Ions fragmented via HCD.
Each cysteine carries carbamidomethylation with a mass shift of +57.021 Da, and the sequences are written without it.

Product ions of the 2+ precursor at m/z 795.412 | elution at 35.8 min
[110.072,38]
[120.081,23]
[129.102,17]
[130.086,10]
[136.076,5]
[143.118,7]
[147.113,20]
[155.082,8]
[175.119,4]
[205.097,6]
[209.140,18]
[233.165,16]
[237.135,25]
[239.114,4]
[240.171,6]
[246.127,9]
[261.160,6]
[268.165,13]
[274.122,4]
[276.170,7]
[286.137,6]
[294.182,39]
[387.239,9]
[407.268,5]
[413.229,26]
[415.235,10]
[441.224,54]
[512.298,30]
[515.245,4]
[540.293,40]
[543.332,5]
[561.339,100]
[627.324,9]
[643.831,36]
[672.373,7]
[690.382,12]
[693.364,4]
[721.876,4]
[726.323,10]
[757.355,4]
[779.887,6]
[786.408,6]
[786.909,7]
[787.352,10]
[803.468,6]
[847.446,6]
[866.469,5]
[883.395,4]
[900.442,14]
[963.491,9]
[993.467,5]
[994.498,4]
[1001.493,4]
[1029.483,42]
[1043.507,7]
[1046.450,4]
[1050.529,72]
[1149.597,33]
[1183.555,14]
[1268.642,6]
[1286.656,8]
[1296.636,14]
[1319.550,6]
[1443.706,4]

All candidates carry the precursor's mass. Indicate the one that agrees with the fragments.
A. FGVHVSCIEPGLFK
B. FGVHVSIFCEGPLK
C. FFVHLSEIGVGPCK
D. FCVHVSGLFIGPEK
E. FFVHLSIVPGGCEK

Candidate A: FGVHVSCIEPGLFK.

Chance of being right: 99%
Annotated peaks: {"110.072": "H immonium", "120.081": "F immonium", "129.102": "y1-H2O", "130.086": "y1-NH3", "147.113": "y1", "155.082": "internal PG", "205.097": "b2", "209.140": "internal VH-CO", "233.165": "internal LF-CO", "237.135": "internal VH", "246.127": "internal CI-CO", "261.160": "internal LF", "268.165": "internal PGL", "274.122": "internal CI", "276.170": "a3", "294.182": "y2", "407.268": "y3", "413.229": "a4", "415.235": "internal PGLF", "441.224": "b4", "512.298": "a5", "515.245": "b9 2+", "540.293": "b5", "561.339": "y5", "627.324": "b6", "643.831": "y11 2+", "672.373": "y6-H2O", "690.382": "y6", "693.364": "y12 2+", "721.876": "y13 2+", "786.408": "parent-H2O 2+", "786.909": "parent-H2O 2+ 13C", "787.352": "b7", "803.468": "y7", "900.442": "b8", "963.491": "y8", "1001.493": "a9", "1029.483": "b9", "1050.529": "y9", "1149.597": "y10", "1183.555": "b11", "1268.642": "y11-H2O", "1286.656": "y11", "1296.636": "b12", "1443.706": "b13"}